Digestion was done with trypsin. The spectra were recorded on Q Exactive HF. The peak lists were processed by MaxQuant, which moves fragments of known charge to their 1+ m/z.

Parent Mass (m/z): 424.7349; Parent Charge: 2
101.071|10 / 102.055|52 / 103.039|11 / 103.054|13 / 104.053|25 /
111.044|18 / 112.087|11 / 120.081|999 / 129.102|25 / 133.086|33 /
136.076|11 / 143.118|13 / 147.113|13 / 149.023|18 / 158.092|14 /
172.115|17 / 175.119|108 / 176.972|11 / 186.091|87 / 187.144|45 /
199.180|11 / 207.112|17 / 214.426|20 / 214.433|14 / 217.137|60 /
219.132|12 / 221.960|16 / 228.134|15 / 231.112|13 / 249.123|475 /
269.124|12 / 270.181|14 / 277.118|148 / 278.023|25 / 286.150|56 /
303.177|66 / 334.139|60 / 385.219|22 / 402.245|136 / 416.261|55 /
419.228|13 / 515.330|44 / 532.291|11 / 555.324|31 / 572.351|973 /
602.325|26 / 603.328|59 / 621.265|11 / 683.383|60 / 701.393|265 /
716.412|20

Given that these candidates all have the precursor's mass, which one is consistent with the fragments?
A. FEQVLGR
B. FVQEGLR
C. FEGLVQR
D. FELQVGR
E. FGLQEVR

C
Matched ions (b and y): 4 for A, 3 for B, 8 for C, 4 for D and 2 for E.

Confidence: confident
Peaks accounted for: 175.12: y1; 303.18: y2; 402.25: y3; 515.33: y4; 572.35: y5; 701.39: y6; 277.12: b2; 334.14: b3; 158.09: y1-NH3; 286.15: y2-NH3; 385.22: y3-NH3; 555.32: y5-NH3; 683.38: y6-H2O; 249.12: a2; 228.13: internal-VQ; 270.18: internal-GLV; 101.07: Imm-Q; 102.06: Imm-E; 112.09: Imm-R-NH3; 120.08: Imm-F